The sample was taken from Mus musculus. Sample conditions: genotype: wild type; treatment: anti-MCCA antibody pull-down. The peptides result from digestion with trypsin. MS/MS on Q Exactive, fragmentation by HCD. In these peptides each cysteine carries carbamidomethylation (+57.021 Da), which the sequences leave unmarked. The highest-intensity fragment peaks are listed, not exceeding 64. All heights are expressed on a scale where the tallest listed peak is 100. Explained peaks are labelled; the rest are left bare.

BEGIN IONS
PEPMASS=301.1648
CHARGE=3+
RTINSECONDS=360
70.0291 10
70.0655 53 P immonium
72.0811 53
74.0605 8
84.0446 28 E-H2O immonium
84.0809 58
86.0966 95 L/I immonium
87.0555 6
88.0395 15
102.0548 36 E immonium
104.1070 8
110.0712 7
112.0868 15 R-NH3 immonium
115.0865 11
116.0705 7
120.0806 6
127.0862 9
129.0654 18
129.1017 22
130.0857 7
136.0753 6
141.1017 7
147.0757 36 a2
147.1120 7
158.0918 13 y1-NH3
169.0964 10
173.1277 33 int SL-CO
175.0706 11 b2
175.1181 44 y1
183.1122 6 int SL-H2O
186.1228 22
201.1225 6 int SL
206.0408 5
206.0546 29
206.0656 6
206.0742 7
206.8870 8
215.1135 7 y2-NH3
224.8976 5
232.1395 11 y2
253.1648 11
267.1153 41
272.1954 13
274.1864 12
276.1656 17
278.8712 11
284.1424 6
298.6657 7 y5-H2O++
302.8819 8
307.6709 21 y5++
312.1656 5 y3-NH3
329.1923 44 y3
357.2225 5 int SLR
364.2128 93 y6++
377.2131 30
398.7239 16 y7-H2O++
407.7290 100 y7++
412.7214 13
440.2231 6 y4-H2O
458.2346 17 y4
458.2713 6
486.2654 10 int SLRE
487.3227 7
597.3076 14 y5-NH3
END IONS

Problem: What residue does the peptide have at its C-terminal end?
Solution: R, that is, arginine.

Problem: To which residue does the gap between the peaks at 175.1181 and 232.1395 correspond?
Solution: The gap equals 57.0214 and corresponds to glycine (G), which has a residue mass of 57.0215.

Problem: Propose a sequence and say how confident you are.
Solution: SSLREPGR, almost certain, 99%

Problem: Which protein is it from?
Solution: Plakophilin-2 (Pkp2, Q9CQ73), residues 268 to 275.

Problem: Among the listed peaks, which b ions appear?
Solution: b2.

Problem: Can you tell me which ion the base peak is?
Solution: m/z 407.7290 is due to y7++, that is, the last 7 residues (SLREPGR), charge 2+.

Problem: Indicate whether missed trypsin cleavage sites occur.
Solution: Yes; the enzyme missed 1, after R4.